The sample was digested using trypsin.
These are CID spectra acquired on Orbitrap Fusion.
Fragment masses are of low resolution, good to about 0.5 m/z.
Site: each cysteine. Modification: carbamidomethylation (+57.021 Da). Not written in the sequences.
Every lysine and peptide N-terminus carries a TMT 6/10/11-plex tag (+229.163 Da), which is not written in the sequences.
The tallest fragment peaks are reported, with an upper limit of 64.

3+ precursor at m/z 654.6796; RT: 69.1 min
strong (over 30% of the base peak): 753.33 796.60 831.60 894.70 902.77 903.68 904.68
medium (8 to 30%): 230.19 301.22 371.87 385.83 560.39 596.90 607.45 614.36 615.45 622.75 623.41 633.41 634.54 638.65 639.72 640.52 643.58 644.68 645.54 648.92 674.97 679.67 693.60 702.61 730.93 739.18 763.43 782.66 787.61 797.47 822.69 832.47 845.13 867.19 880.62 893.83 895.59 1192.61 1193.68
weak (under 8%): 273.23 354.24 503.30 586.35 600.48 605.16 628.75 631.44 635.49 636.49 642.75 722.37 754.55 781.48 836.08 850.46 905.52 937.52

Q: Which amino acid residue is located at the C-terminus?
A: R = arginine.

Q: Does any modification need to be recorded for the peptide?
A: No, none to report.

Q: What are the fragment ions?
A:
ion	m/z
y5+	605.16
y7+	763.43
y9+	937.52
y12+	1192.61
y12++	596.90
y13++	674.97
y14++	739.18
y16++	831.60
b1+	301.22
b4+	614.36
b5++	385.83
b10++	600.48
b11++	628.75
b12++	679.67
b14++	796.60
b15++	845.13
b16++	894.70
b14-H2O++	787.61
b15-H2O++	836.08
a1+	273.23
a4+	586.35
b13++ or b5-NH3+	753.33
prec-H2O+++	648.92
y12+ isotope	1193.68

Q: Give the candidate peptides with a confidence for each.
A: APSERPGTSSGTFSPVR
Confidence in the match: almost certain

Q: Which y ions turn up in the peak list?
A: y5, y7, y9, y12, y13, y14 and y16.

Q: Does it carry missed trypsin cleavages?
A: No missed sites.

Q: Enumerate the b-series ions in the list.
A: b1, b4, b5, b10, b11, b12, b14, b15 and b16.

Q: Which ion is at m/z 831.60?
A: At m/z 831.60 the ion is y16++, which denotes the last 16 residues (PSERPGTSSGTFSPVR), charge 2+.